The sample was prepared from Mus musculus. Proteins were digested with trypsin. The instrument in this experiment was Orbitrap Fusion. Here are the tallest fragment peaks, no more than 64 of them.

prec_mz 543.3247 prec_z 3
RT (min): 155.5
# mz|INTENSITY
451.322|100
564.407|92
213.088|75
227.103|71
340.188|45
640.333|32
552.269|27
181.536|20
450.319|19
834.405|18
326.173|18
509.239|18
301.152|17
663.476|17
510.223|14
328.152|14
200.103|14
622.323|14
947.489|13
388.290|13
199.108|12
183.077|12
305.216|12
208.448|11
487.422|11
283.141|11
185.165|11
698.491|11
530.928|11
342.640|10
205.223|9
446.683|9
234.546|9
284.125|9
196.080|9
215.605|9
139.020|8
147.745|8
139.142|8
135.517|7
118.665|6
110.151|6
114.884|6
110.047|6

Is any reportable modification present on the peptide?
Yes, the following: a TMTpro tag on K12.

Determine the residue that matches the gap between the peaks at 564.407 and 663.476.
Difference 99.069, in line with valine (V) (residue mass 99.068).

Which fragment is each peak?
451.322 -> y1 +K(+304.21); 564.407 -> y2 +L; 663.476 -> y3 +V; 200.103 -> b2 +QA; 301.152 -> b3 +T; 640.333 -> b6 +PEI; 183.077 -> b2-NH3; 283.141 -> b3-H2O; 284.125 -> b3-NH3; 509.239 -> b5-H2O; 510.223 -> b5-NH3; 622.323 -> b6-H2O; 834.405 -> b8-H2O; 947.489 -> b9-H2O; 199.108 -> int(TP); 213.088 -> int(PD); 227.103 -> int(PE); 326.173 -> int(IPD); 328.152 -> int(TPE); 340.188 -> int(PEI); 552.269 -> int(PEIPD); 305.216 -> whole tag

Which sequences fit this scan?
QATPEIPDIVLK(+304.21), 99%

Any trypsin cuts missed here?
Zero.